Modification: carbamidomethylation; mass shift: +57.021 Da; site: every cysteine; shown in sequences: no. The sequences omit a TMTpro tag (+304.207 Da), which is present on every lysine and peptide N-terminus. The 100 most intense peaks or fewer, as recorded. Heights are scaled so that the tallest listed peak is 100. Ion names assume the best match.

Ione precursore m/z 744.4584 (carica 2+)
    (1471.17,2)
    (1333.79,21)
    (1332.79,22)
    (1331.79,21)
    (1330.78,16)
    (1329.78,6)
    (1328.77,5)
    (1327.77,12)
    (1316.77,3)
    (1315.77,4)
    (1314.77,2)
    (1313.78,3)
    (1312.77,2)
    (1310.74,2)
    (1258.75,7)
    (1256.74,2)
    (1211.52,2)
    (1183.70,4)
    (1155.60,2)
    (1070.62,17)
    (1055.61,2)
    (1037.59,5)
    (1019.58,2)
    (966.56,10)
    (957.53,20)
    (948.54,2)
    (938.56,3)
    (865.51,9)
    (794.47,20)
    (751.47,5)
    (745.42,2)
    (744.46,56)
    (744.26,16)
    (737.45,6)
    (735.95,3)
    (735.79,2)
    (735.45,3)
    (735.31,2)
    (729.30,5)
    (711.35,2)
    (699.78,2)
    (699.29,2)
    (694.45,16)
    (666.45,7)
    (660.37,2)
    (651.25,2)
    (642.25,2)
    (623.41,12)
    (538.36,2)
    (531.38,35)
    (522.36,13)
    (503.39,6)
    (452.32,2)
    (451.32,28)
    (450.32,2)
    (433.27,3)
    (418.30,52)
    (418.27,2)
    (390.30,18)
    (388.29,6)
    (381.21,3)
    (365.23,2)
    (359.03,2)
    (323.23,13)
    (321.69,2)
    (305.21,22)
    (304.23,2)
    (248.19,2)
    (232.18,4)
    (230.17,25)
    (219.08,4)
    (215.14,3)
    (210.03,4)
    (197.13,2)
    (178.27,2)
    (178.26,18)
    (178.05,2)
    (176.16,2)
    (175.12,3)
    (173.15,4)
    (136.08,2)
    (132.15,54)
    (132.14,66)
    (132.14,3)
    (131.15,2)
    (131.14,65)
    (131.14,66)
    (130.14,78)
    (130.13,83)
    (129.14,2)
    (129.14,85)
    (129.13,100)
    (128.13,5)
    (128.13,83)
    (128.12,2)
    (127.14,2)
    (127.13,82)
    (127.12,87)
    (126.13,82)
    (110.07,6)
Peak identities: 451.32: y1 +K, 522.36: y2 +A, 623.41: y3 +T, 737.45: y4 +N, 794.47: y5 +G, 957.53: y6 +Y, 1070.62: y7 +L, 418.30: b1 +L, 531.38: b2 +L, 694.45: b3 +Y, 751.47: b4 +G, 865.51: b5 +N, 966.56: b6 +T, 1037.59: b7 +A, 1019.58: b7-H2O, 390.30: a1, 503.39: a2, 666.45: a3, 938.56: a6, 735.45: prec-H2O²⁺, 735.95: prec-NH3²⁺, 744.46: prec²⁺, 136.08: Imm-Y, 305.21: cleaved tag, 126.13: reporter ion, 127.12: reporter ion, 127.13: reporter ion, 127.14: reporter ion, 128.12: reporter ion, 128.13: reporter ion, 128.13: reporter ion, 129.13: reporter ion, 129.14: reporter ion, 129.14: reporter ion, 130.13: reporter ion, 130.14: reporter ion, 131.14: reporter ion, 131.14: reporter ion, 131.15: reporter ion, 132.14: reporter ion, 132.14: reporter ion, 132.15: reporter ion, 452.32: y1+i
Sequences that fit:
1) LLYGNTAK (99%)
Modifications: only the fixed ones
Mass error: +1.2 ppm
Share of listed intensity explained: 82%
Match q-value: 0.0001
Protein's organism: Mus musculus
Stretches of unproven order: none

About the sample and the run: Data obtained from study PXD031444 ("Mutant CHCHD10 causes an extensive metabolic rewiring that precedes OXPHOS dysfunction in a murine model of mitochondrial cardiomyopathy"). The biological source of the sample is Mus musculus. Recorded for this sample: material: heart. Proteins were digested with trypsin. Spectra from Orbitrap Fusion Lumos, fragmentation method HCD.